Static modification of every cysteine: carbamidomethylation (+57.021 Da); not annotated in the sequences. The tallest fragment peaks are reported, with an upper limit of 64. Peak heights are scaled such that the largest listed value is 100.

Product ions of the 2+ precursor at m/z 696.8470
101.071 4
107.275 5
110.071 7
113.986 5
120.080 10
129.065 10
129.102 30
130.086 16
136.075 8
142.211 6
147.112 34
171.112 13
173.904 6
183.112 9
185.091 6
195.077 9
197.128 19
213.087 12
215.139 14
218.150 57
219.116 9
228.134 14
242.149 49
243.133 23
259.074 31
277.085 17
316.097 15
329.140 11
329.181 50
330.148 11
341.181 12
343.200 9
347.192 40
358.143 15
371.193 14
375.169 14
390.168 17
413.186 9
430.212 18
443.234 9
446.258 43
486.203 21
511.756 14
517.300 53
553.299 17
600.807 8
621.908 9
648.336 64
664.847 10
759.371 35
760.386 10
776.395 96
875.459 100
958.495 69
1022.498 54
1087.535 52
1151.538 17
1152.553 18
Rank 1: GALEM[Oxidation]VQMAVEAK (confident, 99%)
Modified residues: oxidation on M5
Error: +0.4 ppm
Share of listed intensity explained: 80%
Bonds covered: 11 of 12
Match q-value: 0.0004
Residues whose order the peaks leave open: G1-A2
Ions assigned: 101.071 is a2; 129.065 is b2; 129.102 is y1-18; 130.086 is y1-17; 147.112 is y1; 171.112 is AV internal; 215.139 is LE-28 internal; 218.150 is y2; 228.134 is VQ internal; 242.149 is b3; 243.133 is LE internal; 259.074 is EM[Oxidation]-18 internal; 277.085 is EM[Oxidation] internal; 329.181 is y3-18; 347.192 is y3; 371.193 is b4; 375.169 is M[Oxidation]VQ internal; 390.168 is LEM[Oxidation] internal; 430.212 is VQMA internal; 446.258 is y4; 511.756 is y9^2+; 517.300 is y5; 553.299 is b6-64; 648.336 is y6; 664.847 is parent-64^2+; 759.371 is y7-17; 776.395 is y7; 875.459 is y8; 958.495 is y9-64; 1022.498 is y9; 1087.535 is y10-64; 1151.538 is y10

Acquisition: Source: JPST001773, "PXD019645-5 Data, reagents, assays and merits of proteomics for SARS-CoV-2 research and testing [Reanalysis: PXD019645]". Cleaved with trypsin. Recorded on Orbitrap Fusion Lumos.